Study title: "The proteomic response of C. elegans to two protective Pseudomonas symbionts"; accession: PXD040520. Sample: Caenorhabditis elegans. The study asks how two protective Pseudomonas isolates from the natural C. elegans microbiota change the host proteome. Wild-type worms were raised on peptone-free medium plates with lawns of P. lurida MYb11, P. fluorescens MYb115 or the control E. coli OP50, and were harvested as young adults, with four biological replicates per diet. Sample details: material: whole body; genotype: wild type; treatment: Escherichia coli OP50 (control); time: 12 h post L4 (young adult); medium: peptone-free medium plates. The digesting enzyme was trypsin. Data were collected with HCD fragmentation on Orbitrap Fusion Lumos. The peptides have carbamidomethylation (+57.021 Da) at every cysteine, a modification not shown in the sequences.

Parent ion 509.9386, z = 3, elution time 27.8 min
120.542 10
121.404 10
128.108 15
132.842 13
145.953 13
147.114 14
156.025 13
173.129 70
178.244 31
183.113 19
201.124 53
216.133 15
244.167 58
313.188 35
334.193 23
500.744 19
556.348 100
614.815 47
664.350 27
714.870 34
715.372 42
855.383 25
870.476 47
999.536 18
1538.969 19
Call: VTVTEQGEQPSKPK (confident, 99%)
Chemical formula: C65H110N18O24
Calculated mass: 1526.7940 Da
Precursor error: -0.0 ppm
Cleavages seen: 8 of 13
Protein: Muscle M-line assembly protein unc-89 (unc-89, O01761)
Protein positions: 5159-5172
Protein's organism: Caenorhabditis elegans
Precursor neutral mass: 1526.794 Da
Residues whose order the peaks leave open: T4-Q6, E8-Q9, P10-K12
Interpreted peaks: 147.11 [y1] | 244.17 [y2] | 556.35 [y5] | 870.48 [y8] | 614.82 [y11++] | 664.35 [y12++] | 714.87 [y13++] | 201.12 [b2] | 715.37 [b7] | 334.19 [y6-NH3++] | 183.11 [b2-H2O] | 173.13 [a2] | 216.13 [internal-SK] | 313.19 [internal-PSK]